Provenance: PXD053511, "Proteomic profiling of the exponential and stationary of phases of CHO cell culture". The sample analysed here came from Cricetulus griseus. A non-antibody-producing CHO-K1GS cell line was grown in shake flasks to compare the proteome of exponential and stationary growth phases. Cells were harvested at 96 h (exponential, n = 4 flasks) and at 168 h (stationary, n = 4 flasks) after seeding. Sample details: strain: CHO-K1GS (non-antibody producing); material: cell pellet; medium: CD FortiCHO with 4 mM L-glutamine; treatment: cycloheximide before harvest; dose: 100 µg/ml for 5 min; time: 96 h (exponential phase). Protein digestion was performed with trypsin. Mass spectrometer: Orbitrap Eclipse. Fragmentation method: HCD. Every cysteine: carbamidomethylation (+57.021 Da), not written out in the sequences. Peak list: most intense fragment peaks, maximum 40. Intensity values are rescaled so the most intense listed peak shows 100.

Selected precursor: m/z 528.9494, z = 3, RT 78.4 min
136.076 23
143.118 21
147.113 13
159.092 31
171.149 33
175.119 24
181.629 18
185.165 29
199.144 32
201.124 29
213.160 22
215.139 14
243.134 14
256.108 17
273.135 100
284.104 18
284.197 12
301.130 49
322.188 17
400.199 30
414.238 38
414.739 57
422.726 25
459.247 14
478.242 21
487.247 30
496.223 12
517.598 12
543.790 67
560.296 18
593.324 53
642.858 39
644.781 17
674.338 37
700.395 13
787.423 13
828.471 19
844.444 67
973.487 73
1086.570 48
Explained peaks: a2 = 273.135; y8 = 973.487; y7 = 844.444; y9 2+ = 543.790; y10 2+ = 593.324; b2 = 301.130; y9 = 1086.570; y11 2+ = 642.858; y5 = 674.338; VV-CO internal = 171.149; VV internal = 199.144; W immonium = 159.092; b3 = 400.199; y8 2+ = 487.247; VL-CO internal = 185.165; y7 2+ = 422.726; y1 = 175.119; VL internal = 213.160; y8-H2O 2+ = 478.242; b2-NH3 = 284.104; y4 = 560.296; y2 = 322.188; LE internal = 243.134; LE-CO internal = 215.139; y3 = 459.247; y6 = 787.423
Best hit: NWVVLEGLNTHFR
Certainty: 99%
Intensity explained: 75%; Cleavages seen: 11 of 12; From protein: Large ribosomal subunit protein uL24m (Mrpl24, G3HG71); Organism: Cricetulus griseus